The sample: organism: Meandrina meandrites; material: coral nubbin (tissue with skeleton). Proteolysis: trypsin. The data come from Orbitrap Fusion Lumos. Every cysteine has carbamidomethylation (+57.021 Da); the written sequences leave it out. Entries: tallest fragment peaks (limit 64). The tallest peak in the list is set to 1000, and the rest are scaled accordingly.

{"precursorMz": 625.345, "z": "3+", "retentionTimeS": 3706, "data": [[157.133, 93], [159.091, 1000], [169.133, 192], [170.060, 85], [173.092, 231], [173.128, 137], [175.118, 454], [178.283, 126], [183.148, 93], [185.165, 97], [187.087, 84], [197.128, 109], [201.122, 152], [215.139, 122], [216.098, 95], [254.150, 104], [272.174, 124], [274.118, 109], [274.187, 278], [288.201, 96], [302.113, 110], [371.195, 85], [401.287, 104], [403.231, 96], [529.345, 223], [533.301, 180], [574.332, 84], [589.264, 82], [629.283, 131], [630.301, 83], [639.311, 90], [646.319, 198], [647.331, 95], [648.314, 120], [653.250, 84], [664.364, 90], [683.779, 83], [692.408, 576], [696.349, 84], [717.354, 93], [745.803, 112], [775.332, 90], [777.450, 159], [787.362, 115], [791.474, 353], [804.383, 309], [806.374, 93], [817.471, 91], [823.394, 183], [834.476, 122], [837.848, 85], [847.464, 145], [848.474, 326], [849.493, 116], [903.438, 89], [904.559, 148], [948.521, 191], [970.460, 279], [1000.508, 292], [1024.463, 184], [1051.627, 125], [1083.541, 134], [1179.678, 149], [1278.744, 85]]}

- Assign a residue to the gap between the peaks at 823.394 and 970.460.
  Gap: 147.066 | Match: phenylalanine (F) | Residue mass: 147.068

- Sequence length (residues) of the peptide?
  A total of 15 residues.

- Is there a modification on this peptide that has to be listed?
  Negative.

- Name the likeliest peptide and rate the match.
  LTDEHVQFLVYQILR
Assignment confidence: confident, 99%

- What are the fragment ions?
  y1 175.118 | b2-H2O 197.128 | b2 215.139 | y2 288.201 | y3 401.287 | y4 529.345 | y5 692.408 | y6 791.474 | b7-NH3 806.374 | b7 823.394 | y7 904.559 | b8 970.460 | y8 1051.627 | b9 1083.541 | y9 1179.678 | y10 1278.744

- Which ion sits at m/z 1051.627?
  m/z 1051.627 = y8; the last 8 residues (FLVYQILR), charge 1+.

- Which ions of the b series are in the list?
  b2, b7, b8 and b9.

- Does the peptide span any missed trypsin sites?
  No missed sites.